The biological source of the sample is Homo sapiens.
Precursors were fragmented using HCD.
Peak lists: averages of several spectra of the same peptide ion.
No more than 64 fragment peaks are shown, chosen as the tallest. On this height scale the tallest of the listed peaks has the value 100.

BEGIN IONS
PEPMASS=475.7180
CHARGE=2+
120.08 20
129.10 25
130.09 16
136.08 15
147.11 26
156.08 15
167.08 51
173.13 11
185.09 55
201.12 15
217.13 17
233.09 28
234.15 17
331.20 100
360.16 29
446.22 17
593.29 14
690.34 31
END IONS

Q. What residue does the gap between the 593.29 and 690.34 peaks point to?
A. The step is 97.05; proline (P) has residue mass 97.05 and matches it.

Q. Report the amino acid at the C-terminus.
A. K (lysine).

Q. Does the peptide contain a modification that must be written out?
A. No, there is none to report.

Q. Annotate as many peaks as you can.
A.
| m/z | ion |
|---|---|
| 147.11 | y1 +K |
| 234.15 | y2 +S |
| 331.20 | y3 +P |
| 446.22 | y4 +D |
| 593.29 | y5 +F |
| 690.34 | y6 +P |
| 129.10 | y1-H2O |
| 130.09 | y1-NH3 |
| 233.09 | a2 |
| 167.08 | PS-H2O internal |
| 185.09 | PS internal |
| 360.16 | PFD internal |
| 120.08 | Imm-F |

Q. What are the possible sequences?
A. EMPFDPSK
Est. probability: 99%
Alternatives: n/a

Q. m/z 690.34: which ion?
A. Identity of m/z 690.34: y6 - the last 6 residues (PFDPSK), charge 1+.

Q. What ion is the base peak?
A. m/z 331.20 corresponds to y3, i.e. the last 3 residues (PSK), charge 1+.